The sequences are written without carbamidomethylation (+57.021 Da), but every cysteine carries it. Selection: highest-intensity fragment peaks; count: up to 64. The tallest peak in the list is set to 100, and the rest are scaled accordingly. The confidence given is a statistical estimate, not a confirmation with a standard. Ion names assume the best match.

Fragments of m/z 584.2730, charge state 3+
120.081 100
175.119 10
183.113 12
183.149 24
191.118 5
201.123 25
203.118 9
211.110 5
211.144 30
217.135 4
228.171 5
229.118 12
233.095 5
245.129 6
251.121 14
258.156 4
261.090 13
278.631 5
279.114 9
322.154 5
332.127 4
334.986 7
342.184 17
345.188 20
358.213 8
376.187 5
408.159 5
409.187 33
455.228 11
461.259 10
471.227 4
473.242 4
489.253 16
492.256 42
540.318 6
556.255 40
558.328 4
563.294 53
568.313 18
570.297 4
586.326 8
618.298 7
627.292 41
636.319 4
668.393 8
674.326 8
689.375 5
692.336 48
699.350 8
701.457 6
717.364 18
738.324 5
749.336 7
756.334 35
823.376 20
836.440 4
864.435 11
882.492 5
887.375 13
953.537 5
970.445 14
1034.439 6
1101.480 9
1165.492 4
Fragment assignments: 175.119 -> y1; 322.154 -> y2; 409.187 -> y3; 556.255 -> y4; 278.631 -> y4^2; 627.292 -> y5; 756.334 -> y6; 887.375 -> y7; 1034.439 -> y8; 1165.492 -> y9; 229.118 -> b2; 376.187 -> b3; 473.242 -> b4; 586.326 -> b5; 717.364 -> b6; 864.435 -> b7; 258.156 -> y2-CH4SO; 345.188 -> y3-CH4SO; 492.256 -> y4-CH4SO; 563.294 -> y5-CH4SO; 692.336 -> y6-CH4SO; 738.324 -> y6-H2O; 823.376 -> y7-CH4SO; 970.445 -> y8-CH4SO; 1101.480 -> y9-CH4SO; 211.110 -> b2-H2O; 455.228 -> b4-H2O; 568.313 -> b5-H2O; 699.350 -> b6-H2O; 201.123 -> a2; 558.328 -> a5; 836.440 -> a7; 183.149 -> int(PL-CO); 211.144 -> int(PL); 217.135 -> int(FP-CO); 233.095 -> int(ME-CO); 245.129 -> int(FP); 251.121 -> int(MF-CO); 261.090 -> int(ME); 279.114 -> int(MF); 332.127 -> int(MEA); 342.184 -> int(PLM); 358.213 -> int(FPL); 408.159 -> int(FME); 489.253 -> int(FPLM); 749.336 -> int(PLMFME); 120.081 -> imm. F
Sequences that fit:
#1 EVFPLMFMEAFSM(ox)R (confidence 0.99)
Mods: oxidation on M13; Elemental formula: C80H119N17O21S3; Error: +2.5 ppm; Measured neutral mass: 1749.797 Da; Order not fixed by the main ion series: E1-V2

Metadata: The sample under study is from Homo sapiens. Proteins were proteolysed with trypsin. Fragmentation mode: HCD.